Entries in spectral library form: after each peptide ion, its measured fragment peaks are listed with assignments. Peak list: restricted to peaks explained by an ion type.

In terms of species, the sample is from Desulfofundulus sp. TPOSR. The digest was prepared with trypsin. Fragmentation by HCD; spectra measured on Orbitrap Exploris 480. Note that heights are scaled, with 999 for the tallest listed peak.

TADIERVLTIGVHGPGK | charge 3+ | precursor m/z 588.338
	110.072 (142) (imm H)
	129.103 (324) (y1-H2O)
	130.087 (130) (y1-NH3)
	145.098 (662) (a2)
	147.113 (282) (y1)
	173.093 (360) (b2)
	288.120 (124) (b3)
	358.210 (234) (y4)
	495.271 (181) (y5)
	651.360 (319) (y7)
	681.898 (131) (y13^2+)
	738.442 (222) (y14^2+)
	786.953 (129) (y15-H2O^2+)
	795.955 (999) (y15^2+)
	831.475 (239) (y16^2+)
	865.494 (155) (y9)
Assignment confidence: probable

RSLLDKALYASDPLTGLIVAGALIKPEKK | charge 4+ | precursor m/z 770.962
	129.102 (702) (y1-H2O)
	136.077 (371) (imm Y)
	147.113 (257) (y1)
	383.733 (241) (b7-H2O^2+)
	392.739 (279) (b7^2+)
	449.283 (354) (b8^2+)
	501.307 (422) (y4)
	527.840 (202) (y10^2+)
	585.330 (210) (b5)
	629.394 (282) (y5)
	643.366 (273) (b18^3+)
	667.363 (845) (b12^2+)
	784.466 (272) (b7)
	842.456 (299) (b16-H2O^2+)
	851.470 (967) (b16^2+)
	855.566 (226) (y7)
	908.009 (999) (b17^2+)
	926.605 (198) (y8)
	964.540 (201) (b18^2+)
	975.577 (314) (y19^2+)
	983.632 (748) (y9)
	1054.660 (715) (y10)
	1092.633 (441) (y21^2+)
	1153.735 (467) (y11)
Assignment confidence: confident